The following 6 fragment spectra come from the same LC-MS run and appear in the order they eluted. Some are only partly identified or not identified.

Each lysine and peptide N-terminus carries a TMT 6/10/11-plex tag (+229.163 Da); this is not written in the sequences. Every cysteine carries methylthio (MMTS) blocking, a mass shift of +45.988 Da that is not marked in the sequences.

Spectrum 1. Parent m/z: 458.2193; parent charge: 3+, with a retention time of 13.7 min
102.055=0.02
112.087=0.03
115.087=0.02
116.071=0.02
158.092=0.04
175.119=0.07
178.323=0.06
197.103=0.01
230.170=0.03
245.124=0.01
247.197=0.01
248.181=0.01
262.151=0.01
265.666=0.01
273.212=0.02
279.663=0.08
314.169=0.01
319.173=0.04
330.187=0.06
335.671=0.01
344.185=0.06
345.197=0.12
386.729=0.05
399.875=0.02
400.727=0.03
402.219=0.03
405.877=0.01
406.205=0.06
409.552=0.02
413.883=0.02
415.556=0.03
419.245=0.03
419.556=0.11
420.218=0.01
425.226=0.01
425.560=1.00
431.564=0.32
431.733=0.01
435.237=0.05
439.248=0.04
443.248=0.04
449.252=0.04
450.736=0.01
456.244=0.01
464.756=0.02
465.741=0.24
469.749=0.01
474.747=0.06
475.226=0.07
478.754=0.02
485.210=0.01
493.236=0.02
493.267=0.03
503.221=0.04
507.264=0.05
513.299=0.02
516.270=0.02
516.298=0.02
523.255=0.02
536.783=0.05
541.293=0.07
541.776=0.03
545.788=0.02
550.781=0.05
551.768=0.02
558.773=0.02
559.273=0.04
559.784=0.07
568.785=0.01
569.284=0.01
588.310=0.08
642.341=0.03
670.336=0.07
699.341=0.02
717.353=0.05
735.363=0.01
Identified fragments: 175.12 -> y1 +R; 262.15 -> y2 +S; 319.17 -> y3 +G; 406.21 -> y4 +S; 345.20 -> b1 +D; 402.22 -> b2 +G; 279.66 -> b3^2 +R; 344.19 -> b4^2 +E; 400.73 -> b5^2 +L; 158.09 -> y1-17; 245.12 -> y2-17; 475.23 -> y5-98; 588.31 -> y6-98; 717.35 -> y7-98; 465.74 -> y9-98^2; 541.29 -> b3-17; 670.34 -> b4-17; 335.67 -> b4-17^2; 435.24 -> b6-98^2; 478.75 -> b7-98^2; 507.26 -> b8-98^2; 550.78 -> b9-98^2; 425.56 -> p-98^3; 102.06 -> immonium E; 112.09 -> immonium R-17; 230.17 -> whole tag
Peptide candidates:
1. DGRELS(ph)SGSR (prob. 0.98)

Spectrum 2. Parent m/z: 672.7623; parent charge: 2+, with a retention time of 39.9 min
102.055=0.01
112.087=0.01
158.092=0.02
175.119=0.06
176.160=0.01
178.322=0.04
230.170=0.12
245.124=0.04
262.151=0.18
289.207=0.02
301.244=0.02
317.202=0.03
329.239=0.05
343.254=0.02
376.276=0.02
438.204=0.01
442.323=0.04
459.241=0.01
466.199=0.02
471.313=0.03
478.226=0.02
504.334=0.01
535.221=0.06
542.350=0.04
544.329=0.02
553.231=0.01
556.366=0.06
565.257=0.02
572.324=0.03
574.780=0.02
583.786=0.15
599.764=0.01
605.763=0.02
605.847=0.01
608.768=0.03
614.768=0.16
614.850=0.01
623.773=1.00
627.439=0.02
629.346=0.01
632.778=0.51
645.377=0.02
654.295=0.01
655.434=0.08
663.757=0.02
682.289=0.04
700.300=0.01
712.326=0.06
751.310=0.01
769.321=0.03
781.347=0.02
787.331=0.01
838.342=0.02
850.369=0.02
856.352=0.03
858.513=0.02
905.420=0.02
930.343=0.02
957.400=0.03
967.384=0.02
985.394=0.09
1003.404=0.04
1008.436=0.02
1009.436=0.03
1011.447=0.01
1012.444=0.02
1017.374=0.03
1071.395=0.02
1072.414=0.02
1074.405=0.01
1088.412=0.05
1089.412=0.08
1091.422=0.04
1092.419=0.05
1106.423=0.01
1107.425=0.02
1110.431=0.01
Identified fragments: 175.12 -> y1 +R; 262.15 -> y2 +S; 478.23 -> y4 +SE; 565.26 -> y5 +S; 712.33 -> y6 +F; 317.20 -> b1 +S; 466.20 -> b2 +C; 158.09 -> y1-17; 245.12 -> y2-17; 781.35 -> y7-98; 930.34 -> y8-98; 535.22 -> b3-98; 682.29 -> b4-98; 769.32 -> b5-98; 856.35 -> b6-98; 985.39 -> b7-98; 289.21 -> a1; 438.20 -> a2; 623.77 -> p-98^2; 663.76 -> p-18^2; 102.06 -> immonium E; 112.09 -> immonium R-17; 230.17 -> whole tag
Peptide candidates:
1. SCS(ph)FSSESR (prob. 0.80)
2. SCSFS(ph)SESR (prob. 0.15)
The doubt is over which residue is modified.

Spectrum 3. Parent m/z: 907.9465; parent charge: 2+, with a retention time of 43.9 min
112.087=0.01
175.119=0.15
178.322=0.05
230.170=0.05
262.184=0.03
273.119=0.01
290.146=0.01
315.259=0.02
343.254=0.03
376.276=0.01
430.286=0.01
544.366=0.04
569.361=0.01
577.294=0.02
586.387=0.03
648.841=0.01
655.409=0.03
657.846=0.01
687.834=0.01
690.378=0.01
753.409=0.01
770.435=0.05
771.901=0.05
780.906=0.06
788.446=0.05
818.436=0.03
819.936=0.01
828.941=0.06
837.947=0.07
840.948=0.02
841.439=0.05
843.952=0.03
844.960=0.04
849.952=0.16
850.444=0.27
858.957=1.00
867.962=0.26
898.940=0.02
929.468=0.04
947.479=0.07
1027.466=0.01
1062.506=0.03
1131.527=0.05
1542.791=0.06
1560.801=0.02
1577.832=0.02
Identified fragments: 175.12 -> y1 +R; 290.15 -> y2 +D; 577.29 -> y5 +SSL; 690.38 -> y6 +L; 818.44 -> y7 +Q; 947.48 -> y8 +E; 1062.51 -> y9 +D; 343.25 -> b1 +L; 430.29 -> b2 +S; 586.39 -> b3 +R; 273.12 -> y2-17; 929.47 -> y8-18; 1131.53 -> y10-98; 687.83 -> y12-98^2; 569.36 -> b3-17; 655.41 -> b4-98; 770.44 -> b5-98; 657.85 -> b10-98^2; 1542.79 -> b12-98; 771.90 -> b12-98^2; 315.26 -> a1; 858.96 -> p-98^2; 898.94 -> p-18^2; 112.09 -> immonium R-17; 230.17 -> whole tag
Peptide candidates:
1. LSRS(ph)DEQLSSLDR (prob. 0.99)

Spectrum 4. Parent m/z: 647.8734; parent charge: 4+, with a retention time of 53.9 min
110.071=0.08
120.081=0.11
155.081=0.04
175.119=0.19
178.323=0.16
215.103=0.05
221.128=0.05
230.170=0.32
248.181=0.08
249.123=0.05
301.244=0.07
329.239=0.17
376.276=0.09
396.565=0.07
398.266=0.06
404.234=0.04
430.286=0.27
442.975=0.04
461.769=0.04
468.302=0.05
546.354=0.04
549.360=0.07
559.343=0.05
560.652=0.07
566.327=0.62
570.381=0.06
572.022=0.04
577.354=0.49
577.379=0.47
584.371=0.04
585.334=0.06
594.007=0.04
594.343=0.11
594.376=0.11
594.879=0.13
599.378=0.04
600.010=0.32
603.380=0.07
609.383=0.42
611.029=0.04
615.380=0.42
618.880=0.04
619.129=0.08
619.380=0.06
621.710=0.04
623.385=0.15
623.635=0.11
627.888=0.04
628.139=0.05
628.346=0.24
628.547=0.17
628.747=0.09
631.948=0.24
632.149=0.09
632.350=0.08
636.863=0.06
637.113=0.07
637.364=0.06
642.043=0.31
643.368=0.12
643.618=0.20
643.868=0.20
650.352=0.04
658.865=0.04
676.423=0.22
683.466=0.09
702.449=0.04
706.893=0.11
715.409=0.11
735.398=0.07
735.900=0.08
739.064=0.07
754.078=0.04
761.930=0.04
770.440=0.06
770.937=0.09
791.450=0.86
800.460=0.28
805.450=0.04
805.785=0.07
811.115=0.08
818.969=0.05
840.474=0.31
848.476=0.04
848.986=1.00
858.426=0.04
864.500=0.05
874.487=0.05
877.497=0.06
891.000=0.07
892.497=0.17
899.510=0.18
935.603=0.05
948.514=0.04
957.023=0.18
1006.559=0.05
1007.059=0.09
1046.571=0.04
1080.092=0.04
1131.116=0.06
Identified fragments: 175.12 -> y1 +R; 594.34 -> y7^2; 396.57 -> y7^3; 658.87 -> y8^2 +E; 715.41 -> y9^2 +I; 800.46 -> y11^2 +GI; 848.99 -> y12^2 +P; 566.33 -> y12^3; 899.51 -> y13^2 +T; 600.01 -> y13^3; 957.02 -> y14^2 +D; 1006.56 -> y15^2 +V; 1080.09 -> y16^2 +F; 754.08 -> y17^3 +T; 329.24 -> b1 +V; 430.29 -> b2 +T; 577.35 -> b3 +F; 676.42 -> b4 +V; 791.45 -> b5 +D; 892.50 -> b6 +T; 1046.57 -> b8 +PG; 805.45 -> b17^3; 585.33 -> y7-18^2; 650.35 -> y8-17^2; 706.89 -> y9-17^2; 840.47 -> y12-17^2; 891.00 -> y13-17^2; 948.51 -> y14-17^2; 559.34 -> b3-18; 874.49 -> b6-18; 301.24 -> a1; 549.36 -> a3; 864.50 -> a6; 643.37 -> p-18^4; 643.62 -> p-17^4; 155.08 -> int PG; 215.10 -> int VD; 221.13 -> int TF-28; 249.12 -> int TF; 120.08 -> immonium F; 230.17 -> whole tag; 643.87 -> p-17^4 13C; 805.79 -> b17^3 13C; 1007.06 -> y15^2 13C
Peptide candidates:
1. VTFVDTPGIIENRKQQER (prob. 0.90)

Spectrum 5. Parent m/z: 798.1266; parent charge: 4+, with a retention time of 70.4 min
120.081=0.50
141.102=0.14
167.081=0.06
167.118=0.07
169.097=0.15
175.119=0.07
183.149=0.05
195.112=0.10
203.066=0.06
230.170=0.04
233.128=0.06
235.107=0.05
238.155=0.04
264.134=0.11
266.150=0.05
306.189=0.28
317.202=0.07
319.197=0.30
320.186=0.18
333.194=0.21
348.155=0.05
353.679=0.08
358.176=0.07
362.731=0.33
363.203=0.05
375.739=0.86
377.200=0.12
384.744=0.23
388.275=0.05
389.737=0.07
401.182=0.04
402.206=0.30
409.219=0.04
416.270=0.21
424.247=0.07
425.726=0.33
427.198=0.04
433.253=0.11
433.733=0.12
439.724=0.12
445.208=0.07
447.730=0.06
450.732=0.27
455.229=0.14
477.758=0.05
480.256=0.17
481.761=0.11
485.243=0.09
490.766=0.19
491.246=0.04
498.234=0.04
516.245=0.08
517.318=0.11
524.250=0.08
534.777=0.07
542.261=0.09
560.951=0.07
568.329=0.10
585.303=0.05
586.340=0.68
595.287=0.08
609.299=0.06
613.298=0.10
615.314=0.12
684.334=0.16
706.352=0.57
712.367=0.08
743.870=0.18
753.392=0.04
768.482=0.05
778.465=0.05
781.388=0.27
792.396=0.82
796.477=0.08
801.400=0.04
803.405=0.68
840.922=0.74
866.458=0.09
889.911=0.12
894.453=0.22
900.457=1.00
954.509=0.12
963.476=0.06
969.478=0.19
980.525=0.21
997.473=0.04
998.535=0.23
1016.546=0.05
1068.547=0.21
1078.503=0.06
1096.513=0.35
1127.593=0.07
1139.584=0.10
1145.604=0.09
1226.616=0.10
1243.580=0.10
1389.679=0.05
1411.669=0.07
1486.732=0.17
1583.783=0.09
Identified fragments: 175.12 -> y1 +R; 409.22 -> y3 +FS; 480.26 -> y4 +A; 609.30 -> y5 +E; 706.35 -> y6 +P; 353.68 -> y6^2; 803.41 -> y7 +P; 402.21 -> y7^2; 900.46 -> y8 +P; 450.73 -> y8^2; 889.91 -> y16^2; 317.20 -> b1 +S; 416.27 -> b2 +V; 517.32 -> b3 +T; 894.45 -> b6 +S(ph)PI; 1096.51 -> b8 +SD; 1243.58 -> b9 +F; 1411.67 -> b11 +PA; 969.48 -> y9-98; 485.24 -> y9-98^2; 1068.55 -> y10-98; 534.78 -> y10-98^2; 1139.58 -> y11-98; 1226.62 -> y12-98; 1389.68 -> y13-98; 1486.73 -> y14-98; 743.87 -> y14-98^2; 1583.78 -> y15-98; 792.40 -> y15-98^2; 840.92 -> y16-98^2; 586.34 -> b4-98; 796.48 -> b6-98; 963.48 -> b7-18; 998.54 -> b8-98; 1078.50 -> b8-18; 1145.60 -> b9-98; 388.28 -> a2; 866.46 -> a6; 141.10 -> int PA-28; 167.12 -> int PP-28; 169.10 -> int PA; 195.11 -> int PP; 203.07 -> int SD; 235.11 -> int FS; 266.15 -> int PAP; 348.16 -> int PYS; 358.18 -> int PPY; 363.20 -> int PAPP; 445.21 -> int PPYS; 455.23 -> int PPPY; 516.25 -> int PPYSA; 542.26 -> int PPPYS; 613.30 -> int PPPYSA; 615.31 -> int PPYSAV; 120.08 -> immonium F; 230.17 -> whole tag
Peptide candidates:
1. SVTS(ph)PISDFPAPPPYSAVS(ph)PPPEAFSR (prob. 0.98)

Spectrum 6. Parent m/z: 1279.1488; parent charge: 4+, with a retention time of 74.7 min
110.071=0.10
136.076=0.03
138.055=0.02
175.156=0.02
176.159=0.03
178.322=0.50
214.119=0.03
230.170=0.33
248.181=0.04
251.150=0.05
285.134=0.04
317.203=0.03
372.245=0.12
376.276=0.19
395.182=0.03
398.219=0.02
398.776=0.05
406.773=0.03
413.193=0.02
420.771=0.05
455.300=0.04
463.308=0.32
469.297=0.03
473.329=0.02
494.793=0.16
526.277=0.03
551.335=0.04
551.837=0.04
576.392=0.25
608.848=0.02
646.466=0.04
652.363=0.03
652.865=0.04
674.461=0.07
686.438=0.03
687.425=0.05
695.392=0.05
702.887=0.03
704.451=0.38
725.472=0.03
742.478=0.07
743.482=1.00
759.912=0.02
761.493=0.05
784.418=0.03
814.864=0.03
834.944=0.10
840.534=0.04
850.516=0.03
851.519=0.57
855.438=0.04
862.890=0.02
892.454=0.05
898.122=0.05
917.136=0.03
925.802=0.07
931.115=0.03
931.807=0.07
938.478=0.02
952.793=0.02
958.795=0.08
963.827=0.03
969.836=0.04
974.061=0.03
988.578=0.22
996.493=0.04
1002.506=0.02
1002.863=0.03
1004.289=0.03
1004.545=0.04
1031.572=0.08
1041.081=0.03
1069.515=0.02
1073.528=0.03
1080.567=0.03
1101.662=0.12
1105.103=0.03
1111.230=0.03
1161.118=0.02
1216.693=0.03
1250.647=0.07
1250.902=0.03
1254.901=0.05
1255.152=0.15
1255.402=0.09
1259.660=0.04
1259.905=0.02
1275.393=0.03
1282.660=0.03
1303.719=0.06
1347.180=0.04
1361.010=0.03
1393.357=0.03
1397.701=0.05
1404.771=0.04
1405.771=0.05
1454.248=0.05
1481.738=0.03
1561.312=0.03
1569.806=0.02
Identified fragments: 376.28 -> y1 +K; 463.31 -> y2 +S; 576.39 -> y3 +I; 704.45 -> y4 +Q; 851.52 -> y5 +F; 988.58 -> y6 +H; 494.79 -> y6^2; 1101.66 -> y7 +L; 551.34 -> y7^2; 1216.69 -> y8 +D; 608.85 -> y8^2; 1303.72 -> y9 +S; 652.36 -> y9^2; 1404.77 -> y10 +T; 702.89 -> y10^2; 784.42 -> y11^2 +Y; 834.94 -> y12^2 +T; 892.45 -> y13^2 +D; 317.20 -> b1 +S; 674.46 -> b2 +K; 1080.57 -> b13^2; 686.44 -> y4-18; 687.43 -> y4-17; 743.48 -> b3-98; 372.25 -> b3-98^2; 840.53 -> b4-98; 420.77 -> b4-98^2; 469.30 -> b5-98^2; 695.39 -> b9-98^2; 759.91 -> b10-98^2; 974.06 -> b12-98^2; 1031.57 -> b13-98^2; 1282.66 -> b17-98^2; 646.47 -> a2; 214.12 -> int VN; 251.15 -> int LH; 285.13 -> int HF; 398.22 -> int LHF; 413.19 -> int HFQ; 526.28 -> int LHFQ; 110.07 -> immonium H; 136.08 -> immonium Y; 230.17 -> whole tag; 551.84 -> y7^2 13C; 652.87 -> y9^2 13C; 1405.77 -> y10 13C
Peptide candidates:
1. SKS(ph)PPPPEEEAKDEEEDQTLVNLDTYTSDLHFQISK (prob. 0.99)

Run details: The sample was obtained from Mus musculus. Conditions of this sample: strain: C57BL/6J; material: quadriceps muscle; extract: TiO2 phosphopeptide enrichment (acetyl-lysine flow-through); sex: male; mixed groups: young, aged, aged + Corylin, pooled reference. Peptides were generated by digestion with trypsin. The spectra were recorded on Orbitrap Fusion Lumos.